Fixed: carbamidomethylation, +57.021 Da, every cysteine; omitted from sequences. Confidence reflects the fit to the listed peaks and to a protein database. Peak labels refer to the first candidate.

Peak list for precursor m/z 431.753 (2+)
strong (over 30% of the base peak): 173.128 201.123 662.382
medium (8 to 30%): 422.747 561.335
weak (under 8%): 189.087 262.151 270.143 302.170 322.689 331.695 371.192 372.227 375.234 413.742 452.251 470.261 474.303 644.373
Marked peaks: a2 = 173.128, int TS = 189.087, b2 = 201.123, y2 = 262.151, b3 = 302.170, y6-18^2 = 322.689, y6^2 = 331.695, b4-18 = 371.192, y7-18^2 = 372.227, y3 = 375.234, p-18^2 = 422.747, b5-18 = 470.261, y4 = 474.303, y5 = 561.335, y6-18 = 644.373, y6 = 662.382
Best hit: TVTSVISR 0.99
Modified residues: none
Formula: C36H67N11O13
Neutral mass: 861.491 Da

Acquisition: The sample: run type: standard. Acquired with HCD fragmentation. These are synthetic peptides, not a digest.